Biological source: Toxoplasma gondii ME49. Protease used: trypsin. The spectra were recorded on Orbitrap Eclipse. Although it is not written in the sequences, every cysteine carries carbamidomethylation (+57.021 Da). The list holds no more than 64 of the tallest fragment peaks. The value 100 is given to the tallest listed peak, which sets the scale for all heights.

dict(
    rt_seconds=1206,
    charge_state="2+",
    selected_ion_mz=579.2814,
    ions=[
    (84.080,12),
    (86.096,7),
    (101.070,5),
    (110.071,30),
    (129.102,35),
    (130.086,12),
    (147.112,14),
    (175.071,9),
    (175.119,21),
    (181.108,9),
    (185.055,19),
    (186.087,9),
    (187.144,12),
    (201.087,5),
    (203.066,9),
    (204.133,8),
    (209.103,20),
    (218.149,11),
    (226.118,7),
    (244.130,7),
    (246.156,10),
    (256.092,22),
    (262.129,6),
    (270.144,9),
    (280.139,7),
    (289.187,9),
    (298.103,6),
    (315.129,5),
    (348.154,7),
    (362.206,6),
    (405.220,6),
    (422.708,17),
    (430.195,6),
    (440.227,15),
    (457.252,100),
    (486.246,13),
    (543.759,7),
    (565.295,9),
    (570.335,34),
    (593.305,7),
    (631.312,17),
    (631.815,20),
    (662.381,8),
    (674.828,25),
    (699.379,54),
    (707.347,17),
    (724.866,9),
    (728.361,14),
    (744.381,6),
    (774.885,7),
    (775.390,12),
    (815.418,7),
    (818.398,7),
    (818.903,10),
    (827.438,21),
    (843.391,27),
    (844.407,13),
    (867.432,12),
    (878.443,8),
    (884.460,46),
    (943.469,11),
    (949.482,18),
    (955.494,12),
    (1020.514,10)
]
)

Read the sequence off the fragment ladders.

The precursor appears at m/z 579.2814 with charge 2+; its neutral mass is 1156.548 Da.

The y series goes from the C-terminus, and its starting value is water plus a proton (19.018):
y1 175.119: +156.101 = R
y2 246.156: +71.037 = A
y4 457.252: +211.096 = possibly N + P (order not shown)
y5 570.335: +113.083 = L/I
y6 699.379: +129.044 = E
y7 827.438: +128.059 = Q
y8 884.460: +57.022 = G
y9 955.494: +71.034 = A
Spacing between the final y ion and MH+: 202.06 = possibly A + M, or D + S (order not shown)

That gives [gap 202.06]AGQEL[gap 211.096]AR; these steps do not settle the rest. L stands for leucine or isoleucine, which have the same mass.

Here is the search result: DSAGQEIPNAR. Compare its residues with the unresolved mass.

DS accounts for the 202.06 gap (calc. 202.059).
PN accounts for the 211.096 gap (calc. 211.096).
Whole peptide: calculated 1156.547 Da, measured 1156.548.

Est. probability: 99%
Assignments: 175.119 -> y1, 246.156 -> y2, 457.252 -> y4, 570.335 -> y5, 699.379 -> y6, 827.438 -> y7, 884.460 -> y8, 955.494 -> y9, 203.066 -> b2, 440.227 -> y4-NH3, 405.220 -> y7-H2O++, 867.432 -> y8-NH3, 185.055 -> b2-H2O, 256.092 -> b3-H2O, 175.071 -> a2, 186.087 -> internal GQ, 315.129 -> internal GQE, 86.096 -> L/I immonium, 101.070 -> Q immonium